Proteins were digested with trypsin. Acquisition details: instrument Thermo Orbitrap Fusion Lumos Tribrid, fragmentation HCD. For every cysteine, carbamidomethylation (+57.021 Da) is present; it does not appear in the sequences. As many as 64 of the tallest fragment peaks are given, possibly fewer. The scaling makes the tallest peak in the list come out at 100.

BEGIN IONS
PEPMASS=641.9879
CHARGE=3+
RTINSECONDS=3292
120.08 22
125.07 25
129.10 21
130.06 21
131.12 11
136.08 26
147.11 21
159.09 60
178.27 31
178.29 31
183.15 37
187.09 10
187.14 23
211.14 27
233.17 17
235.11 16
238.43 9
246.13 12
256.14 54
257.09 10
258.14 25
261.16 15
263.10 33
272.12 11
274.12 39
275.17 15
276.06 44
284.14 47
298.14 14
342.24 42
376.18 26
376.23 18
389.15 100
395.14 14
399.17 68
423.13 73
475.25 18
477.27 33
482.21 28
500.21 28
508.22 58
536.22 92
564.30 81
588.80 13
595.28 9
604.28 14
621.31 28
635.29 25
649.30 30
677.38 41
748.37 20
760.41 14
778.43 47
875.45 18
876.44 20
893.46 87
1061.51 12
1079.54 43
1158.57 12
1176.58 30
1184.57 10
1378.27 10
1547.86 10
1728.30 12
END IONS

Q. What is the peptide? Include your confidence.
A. LCDFIVPWDTLSTTQK
ID confidence: 0.99

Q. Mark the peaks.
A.
120.08 imm. F
129.10 y1-H2O
147.11 y1
159.09 imm. W
233.17 FI-CO internal
235.11 DF-CO internal
246.13 a2
256.14 PW-CO internal
258.14 y2-NH3
261.16 FI internal
263.10 DF internal
274.12 b2
275.17 y2
276.06 CD internal
284.14 PW internal
389.15 b3
399.17 PWD internal
423.13 CDF internal
475.25 DFIV internal
477.27 y4
500.21 PWDT internal
508.22 a4
536.22 b4
564.30 y5
588.80 y10²⁺
621.31 a5
649.30 b5
677.38 y6
748.37 b6
760.41 y7-H2O
778.43 y7
875.45 y8-H2O
893.46 y8
1079.54 y9
1158.57 y10-H2O
1176.58 y10

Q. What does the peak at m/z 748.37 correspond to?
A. The ion at m/z 748.37 is b6, corresponding to the first 6 residues (LCDFIV), charge 1+.

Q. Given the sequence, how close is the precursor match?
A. Taking 641.9889 as the calculated m/z, the error equals -1.5 ppm.

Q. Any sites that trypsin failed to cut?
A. It has none.

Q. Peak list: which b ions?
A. b2, b3, b4, b5 and b6.